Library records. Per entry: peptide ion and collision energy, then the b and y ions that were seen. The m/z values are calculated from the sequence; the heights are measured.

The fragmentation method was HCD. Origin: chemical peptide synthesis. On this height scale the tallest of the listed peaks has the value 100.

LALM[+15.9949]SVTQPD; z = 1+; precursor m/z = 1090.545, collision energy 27
134.0448  4 (y1)
185.1284  7 (b2)
231.0975  33 (y2)
298.2125  28 (b3)
359.1561  10 (y3)
445.2479  82 (b4)
460.2038  7 (y4)
532.2800  37 (b5)
559.2722  3 (y5)
631.3484  88 (b6)
646.3043  3 (y6)
732.3961  42 (b7)
793.3397  2 (y7)
860.4546  100 (b8)
906.4237  2 (y8)
957.5074  4 (b9)

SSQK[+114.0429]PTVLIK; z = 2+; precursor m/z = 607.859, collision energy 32
147.1128  24 (y1)
175.0713  5 (b2)
260.1969  15 (y2)
303.1299  3 (b3)
373.2809  12 (y3)
456.7975  5 (y7^2)
472.3493  5 (y4)
478.2640  1 (b8^2)
520.8268  4 (y8^2)
545.2678  13 (b4)
564.3428  5 (y9^2)
573.3970  3 (y5)
670.4498  100 (y6)
842.4366  5 (b7)
912.5877  25 (y7)
955.5207  7 (b8)
1040.6462  3 (y8)
1068.6047  2 (b9)

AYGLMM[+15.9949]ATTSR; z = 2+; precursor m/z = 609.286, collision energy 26
175.1190  3 (y1)
235.1077  31 (b2)
262.1510  6 (y2)
292.1292  65 (b3)
341.6631  3 (y6^2)
363.1987  12 (y3)
405.2133  15 (b4)
407.1833  31 (y7^2)
463.7253  10 (y8^2)
464.2463  23 (y4)
492.2361  31 (y9^2)
535.2834  31 (y5)
536.2537  5 (b5)
573.7678  30 (y10^2)
682.3188  56 (y6)
754.3262  3 (b7)
813.3593  100 (y7)
855.3739  2 (b8)
926.4434  14 (y8)
983.4648  91 (y9)
1146.5282  1 (y10)

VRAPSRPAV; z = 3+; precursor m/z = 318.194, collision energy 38
118.0863  49 (y1)
189.1234  10 (y2)
256.1768  100 (b2)
286.1761  22 (y3)
327.2139  65 (b3)
334.2036  67 (b6^2)
382.7299  24 (b7^2)
424.2667  4 (b4)
442.2773  18 (y4)
511.2987  37 (b5)
529.3093  49 (y5)
626.3621  10 (y6)
764.4526  10 (b7)

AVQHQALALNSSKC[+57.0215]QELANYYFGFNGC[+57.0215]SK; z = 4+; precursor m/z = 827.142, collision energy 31
147.1128  12 (y1)
171.1128  8 (b2)
234.1448  11 (y2)
299.1714  6 (b3)
394.1755  12 (y3)
410.2272  10 (b8^2)
436.2303  8 (b4)
451.1969  23 (y4)
458.7027  5 (y8^2)
466.7693  4 (b9^2)
564.2889  21 (b5)
565.2399  25 (y5)
567.3067  4 (b11^2)
635.3260  26 (b6)
712.3083  25 (y6)
743.0356  27 (b20^3)
748.4100  37 (b7)
769.3298  100 (y7)
818.9149  18 (b15^2)
819.4471  59 (b8)
883.4362  51 (b16^2)
899.3987  11 (y15^2)
916.3982  89 (y8)
932.5312  26 (b9)
939.9781  14 (b17^2)
952.4572  7 (b25^3)
971.4644  6 (b26^3)
975.4967  20 (b18^2)
1032.5182  31 (b19^2)
1046.5741  15 (b10)
1079.4615  53 (y9)
1114.0498  10 (b20^2)
1195.5815  6 (b21^2)
1220.6382  10 (b12)
1242.5248  7 (y10)
1356.5677  6 (y11)

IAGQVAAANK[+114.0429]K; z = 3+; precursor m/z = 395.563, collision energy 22
185.1284  30 (b2)
287.6690  6 (y4^2)
323.1876  13 (y5^2)
358.7061  7 (y6^2)
370.2085  27 (b4)
389.2507  8 (y2)
408.2403  5 (y7^2)
469.2769  47 (b5)
472.2696  7 (y8^2)
500.7803  16 (y9^2)
503.2936  31 (y3)
536.2989  30 (y10^2)
540.3140  23 (b6)
574.3307  51 (y4)
611.3511  5 (b7)
645.3679  100 (y5)
716.4050  53 (y6)
815.4734  21 (y7)

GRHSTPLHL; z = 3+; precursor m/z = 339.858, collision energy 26
132.1019  18 (y1)
176.0980  39 (b3^2)
214.1299  31 (b2)
219.6140  24 (b4^2)
240.1525  27 (y4^2)
269.1608  100 (y2)
270.1379  13 (b5^2)
290.6763  2 (y5^2)
318.6642  18 (b6^2)
334.1923  10 (y6^2)
351.1888  68 (b3)
375.2063  14 (b7^2)
382.2449  18 (y3)
438.2208  18 (b4)
443.7357  5 (b8^2)
479.2976  67 (y4)
539.2685  26 (b5)
580.3453  7 (y5)
667.3774  3 (y6)
749.4053  28 (b7)